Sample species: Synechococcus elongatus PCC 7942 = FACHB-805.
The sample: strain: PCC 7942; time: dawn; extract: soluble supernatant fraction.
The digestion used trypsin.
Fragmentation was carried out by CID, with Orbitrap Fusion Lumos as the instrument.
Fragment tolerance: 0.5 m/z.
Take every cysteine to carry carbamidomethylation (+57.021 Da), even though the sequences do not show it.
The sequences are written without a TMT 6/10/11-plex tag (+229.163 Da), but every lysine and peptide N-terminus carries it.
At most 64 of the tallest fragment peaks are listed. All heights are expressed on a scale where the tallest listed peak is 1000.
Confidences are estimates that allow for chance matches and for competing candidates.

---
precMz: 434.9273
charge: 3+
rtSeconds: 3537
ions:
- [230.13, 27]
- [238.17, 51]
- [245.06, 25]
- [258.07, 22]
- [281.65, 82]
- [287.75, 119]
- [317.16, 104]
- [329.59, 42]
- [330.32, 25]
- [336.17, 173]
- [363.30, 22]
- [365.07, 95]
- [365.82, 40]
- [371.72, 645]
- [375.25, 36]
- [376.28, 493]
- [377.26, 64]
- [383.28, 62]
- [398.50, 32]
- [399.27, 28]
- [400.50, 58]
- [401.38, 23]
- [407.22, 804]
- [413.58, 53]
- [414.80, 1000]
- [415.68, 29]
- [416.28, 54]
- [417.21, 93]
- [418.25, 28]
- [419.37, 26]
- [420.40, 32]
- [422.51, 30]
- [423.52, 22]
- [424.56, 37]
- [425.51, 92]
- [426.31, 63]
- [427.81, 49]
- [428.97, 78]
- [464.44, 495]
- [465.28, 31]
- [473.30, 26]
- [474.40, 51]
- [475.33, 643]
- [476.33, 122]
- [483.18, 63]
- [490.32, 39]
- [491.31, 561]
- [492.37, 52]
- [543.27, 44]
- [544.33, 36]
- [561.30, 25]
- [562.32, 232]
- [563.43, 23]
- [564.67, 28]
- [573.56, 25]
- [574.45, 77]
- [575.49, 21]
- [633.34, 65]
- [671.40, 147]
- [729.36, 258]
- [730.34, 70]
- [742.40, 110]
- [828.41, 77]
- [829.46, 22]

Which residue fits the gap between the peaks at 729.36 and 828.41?
Observed difference: 99.05. Matching residue: valine (V). Residue mass: 99.07.

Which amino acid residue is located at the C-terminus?
Lysine (K).

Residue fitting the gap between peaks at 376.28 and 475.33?
The two peaks differ by 99.05; this matches valine (V), residue mass 99.07.

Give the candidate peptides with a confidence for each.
{"DTDPAVVK": "99%"}

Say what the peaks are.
[(376.28, "y1"), (475.33, "y2"), (574.45, "y3"), (287.75, "y3++"), (742.40, "y5"), (371.72, "y5++"), (561.30, "b3"), (729.36, "b5"), (365.07, "b5++"), (828.41, "b6"), (414.80, "b6++"), (464.44, "b7++"), (543.27, "b3-H2O"), (317.16, "a1"), (377.26, "y1 isotope"), (476.33, "y2 isotope"), (575.49, "y3 isotope"), (730.34, "b5 isotope"), (829.46, "b6 isotope")]

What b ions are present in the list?
b3, b5, b6 and b7.

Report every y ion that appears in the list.
y1, y2, y3 and y5.

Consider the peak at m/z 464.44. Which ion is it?
m/z 464.44: b7++, the first 7 residues (DTDPAVV), charge 2+.

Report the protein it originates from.
Uncharacterized protein mut3D (mut3D, O05160), residues 279 to 286 (shared; other genes: 1).